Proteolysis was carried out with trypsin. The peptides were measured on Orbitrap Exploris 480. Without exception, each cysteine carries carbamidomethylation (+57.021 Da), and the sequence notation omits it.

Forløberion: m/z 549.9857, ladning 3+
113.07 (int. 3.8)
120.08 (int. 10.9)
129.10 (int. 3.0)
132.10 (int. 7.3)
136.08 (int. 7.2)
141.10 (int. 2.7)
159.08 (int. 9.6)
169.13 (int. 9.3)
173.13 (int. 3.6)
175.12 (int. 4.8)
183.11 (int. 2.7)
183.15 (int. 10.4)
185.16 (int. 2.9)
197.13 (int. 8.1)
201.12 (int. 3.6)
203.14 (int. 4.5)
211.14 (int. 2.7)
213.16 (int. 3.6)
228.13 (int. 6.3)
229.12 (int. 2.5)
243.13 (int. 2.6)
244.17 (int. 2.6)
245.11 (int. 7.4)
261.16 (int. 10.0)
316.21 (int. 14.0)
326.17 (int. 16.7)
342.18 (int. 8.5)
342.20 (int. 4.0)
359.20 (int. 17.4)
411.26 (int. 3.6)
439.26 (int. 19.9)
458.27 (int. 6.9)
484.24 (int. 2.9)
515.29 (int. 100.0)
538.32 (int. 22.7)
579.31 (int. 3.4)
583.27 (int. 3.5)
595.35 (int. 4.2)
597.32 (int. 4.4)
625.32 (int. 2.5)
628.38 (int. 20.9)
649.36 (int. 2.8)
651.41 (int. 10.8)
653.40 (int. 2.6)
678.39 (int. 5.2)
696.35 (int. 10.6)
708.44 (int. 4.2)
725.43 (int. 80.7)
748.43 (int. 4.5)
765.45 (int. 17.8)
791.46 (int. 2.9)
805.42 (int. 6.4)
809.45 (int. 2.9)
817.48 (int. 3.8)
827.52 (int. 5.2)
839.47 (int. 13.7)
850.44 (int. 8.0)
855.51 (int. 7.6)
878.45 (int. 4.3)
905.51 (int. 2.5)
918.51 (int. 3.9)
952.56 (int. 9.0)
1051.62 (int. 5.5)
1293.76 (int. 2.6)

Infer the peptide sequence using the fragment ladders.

Precursor m/z = 549.9857, charge = 3+, neutral mass = 1646.935 Da.

y series | from C-terminus | start H2O + H+ (19.018):
y1 175.12: +156.10 = R
y3 359.20: +184.08 = a mass that would fit P + S
y4 458.27: +99.07 = V
y5 515.29: +57.02 = G
y6 628.38: +113.09 = L/I
y7 725.43: +97.05 = P
y8 839.47: +114.04 = N
y9 952.56: +113.09 = L/I
y10 1051.62: +99.06 = V
y12 1293.76: +242.14 = a mass that would fit E + L/I, or K + N
Step from the last y ion to MH+: 354.18 = a gap, left open

With a proton (1.007) as the starting point, the b ladder from the N-terminus reads:
b2 159.08: +158.07 = a mass that would fit A + S, or G + T
b ion 484.24: +325.16 = a gap, left open
b ion 597.32: +113.08 = L/I

b 159.08 plus y 1293.76 differs from the neutral mass plus two protons by 196.11 = a mass that would fit P + V
b 484.24 plus y 1293.76 differs from the neutral mass plus two protons by 129.05 = E

These steps get as far as [158.07 Da][196.11 Da]ELVLNPLGV[184.08 Da]R, leaving the gaps open. Mass does not tell L from I, so L stands for either.

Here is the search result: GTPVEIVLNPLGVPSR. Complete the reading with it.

The gap of 158.07 is GT, calculated 158.069.
The gap of 196.11 is PV, calculated 196.121.
The gap of 184.08 is PS, calculated 184.085.
The peptide's calculated mass is 1646.936 Da.

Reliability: 0.99
Ions assigned: 175.12 y(1); 359.20 y(3); 458.27 y(4); 515.29 y(5); 628.38 y(6); 725.43 y(7); 839.47 y(8); 952.56 y(9); 1051.62 y(10); 1293.76 y(12); 159.08 b(2); 484.24 b(5); 597.32 b(6); 342.18 y(3)-NH3; 579.31 b(6)-H2O; 678.39 b(7)-H2O; 791.46 b(8)-H2O; 905.51 b(9)-H2O; 228.13 a(3); 169.13 int(PV-CO); 183.15 int(PL-CO); 185.16 int(IV-CO); 197.13 int(PV); 201.12 int(VE-CO); 211.14 int(PL); 213.16 int(IV); 229.12 int(VE); 243.13 int(EI); 326.17 int(PVE); 342.20 int(VEI); 439.26 int(PVEI); 538.32 int(PVEIV); 651.41 int(PVEIVL)